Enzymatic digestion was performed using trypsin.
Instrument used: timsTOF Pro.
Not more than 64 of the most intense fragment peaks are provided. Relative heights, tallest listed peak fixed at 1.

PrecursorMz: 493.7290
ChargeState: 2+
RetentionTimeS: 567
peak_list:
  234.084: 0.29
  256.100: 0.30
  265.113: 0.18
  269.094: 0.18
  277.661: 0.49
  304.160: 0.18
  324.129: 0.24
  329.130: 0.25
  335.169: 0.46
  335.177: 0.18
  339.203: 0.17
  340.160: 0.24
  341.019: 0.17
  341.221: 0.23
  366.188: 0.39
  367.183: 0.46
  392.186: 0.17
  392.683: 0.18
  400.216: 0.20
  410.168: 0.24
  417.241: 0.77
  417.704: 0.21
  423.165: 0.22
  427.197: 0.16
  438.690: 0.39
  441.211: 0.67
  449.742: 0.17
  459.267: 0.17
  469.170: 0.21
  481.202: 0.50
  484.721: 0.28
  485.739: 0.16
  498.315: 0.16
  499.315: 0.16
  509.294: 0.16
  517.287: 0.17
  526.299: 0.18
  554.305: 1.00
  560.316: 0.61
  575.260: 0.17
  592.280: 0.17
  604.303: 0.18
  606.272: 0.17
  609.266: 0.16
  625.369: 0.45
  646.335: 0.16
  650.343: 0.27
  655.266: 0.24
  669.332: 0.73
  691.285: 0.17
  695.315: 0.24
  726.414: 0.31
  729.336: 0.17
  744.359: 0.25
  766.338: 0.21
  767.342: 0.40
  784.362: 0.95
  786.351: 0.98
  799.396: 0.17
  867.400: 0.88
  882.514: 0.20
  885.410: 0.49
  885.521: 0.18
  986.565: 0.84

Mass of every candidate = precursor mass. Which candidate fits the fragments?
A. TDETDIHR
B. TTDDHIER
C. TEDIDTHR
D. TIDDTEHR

(B)
How many b and y ions does each candidate match? 1 for A, 9 for B, 1 for C and 1 for D.

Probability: 98%
Peak annotations: 554.31 y4, 784.36 y6, 867.40 y7-H2O, 417.24 y3, 669.33 y5, 481.20 internal DDHI, 885.41 y7, 277.66 y4++, 335.17 y5++, 767.34 y6-NH3, 484.72 parent-H2O++, 469.17 internal TDDH, 766.34 y6-H2O, 400.22 y3-NH3, 392.68 y6++, 304.16 y2